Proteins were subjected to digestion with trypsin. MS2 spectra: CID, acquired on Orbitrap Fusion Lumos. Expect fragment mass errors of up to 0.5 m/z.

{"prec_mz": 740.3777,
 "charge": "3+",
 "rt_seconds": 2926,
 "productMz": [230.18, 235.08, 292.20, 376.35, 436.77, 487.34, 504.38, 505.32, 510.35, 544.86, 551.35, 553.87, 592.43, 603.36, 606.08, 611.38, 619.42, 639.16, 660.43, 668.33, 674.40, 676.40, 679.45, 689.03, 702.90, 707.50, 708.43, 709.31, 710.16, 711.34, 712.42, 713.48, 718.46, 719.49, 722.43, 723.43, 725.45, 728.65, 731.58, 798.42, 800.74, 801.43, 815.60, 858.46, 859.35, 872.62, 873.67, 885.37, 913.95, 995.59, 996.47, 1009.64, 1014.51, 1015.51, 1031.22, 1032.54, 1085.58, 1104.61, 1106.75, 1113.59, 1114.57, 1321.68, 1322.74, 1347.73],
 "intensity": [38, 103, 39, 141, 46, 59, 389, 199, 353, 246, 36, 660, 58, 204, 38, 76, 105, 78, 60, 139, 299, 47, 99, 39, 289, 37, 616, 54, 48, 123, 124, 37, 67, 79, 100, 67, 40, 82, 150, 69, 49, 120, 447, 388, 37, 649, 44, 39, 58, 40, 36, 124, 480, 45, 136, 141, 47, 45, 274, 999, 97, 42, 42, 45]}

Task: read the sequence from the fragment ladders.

For the precursor at m/z 740.3777 in charge state 3+, the neutral mass is 2218.111 Da.

For the y series, read from the C-terminus and start from water plus a proton (19.018):
y1 376.35: +357.33 = K(+229.16)
y2 504.38: +128.03 = Q
y3 619.42: +115.04 = D
y4 718.46: +99.04 = V
y5 815.60: +97.14 = P
y6 872.62: +57.02 = G
y7 1009.64: +137.02 = H
y8 1106.75: +97.11 = P
End of the y ladder to MH+: 1112.37 = an open gap

Reading from the N-terminal end, the b series starts at a proton (1.007):
b? 551.35: +550.34 = an open gap
b? 798.42: +247.07 = perhaps C(+57.02) + S (order unknown)
b? 885.37: +86.95 = S
b? 1014.51: +129.14 = E
b? 1113.59: +99.08 = V
b? 1347.73: +234.14 = perhaps A + Y, or F + S, or H + P, or M(+15.99) + S (order unknown)

Reading, N- to C-terminus: (550.34 Da)(247.07 Da)SEVPHGPVDQK(tmt) (unresolved stretches are given as masses).

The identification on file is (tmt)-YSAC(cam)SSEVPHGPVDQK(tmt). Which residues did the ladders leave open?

550.34: (tmt)-YSA, 550.295 by calculation
247.07: C(cam)S, 247.063 by calculation
Its calculated mass is 2218.109 Da, and the precursor gives 2218.111.

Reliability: 99%
Assigned peaks: {"y1": 376.35, "y2": 504.38, "y3": 619.42, "y4": 718.46, "y5": 815.60, "y6": 872.62, "y6++": 436.77, "y7": 1009.64, "y8": 1106.75, "y8++": 553.87, "y9++": 603.36, "y10++": 668.33, "b3": 551.35, "b5": 798.42, "b6": 885.37, "b7": 1014.51, "b8": 1113.59, "b9++": 606.08, "b10": 1347.73, "b10++": 674.40, "b14++": 858.46, "y2-NH3": 487.34, "y8-H2O++": 544.86, "b4 or y11++": 711.34, "y6 iso1": 873.67, "b7 iso1": 1015.51, "b8 iso1": 1114.57}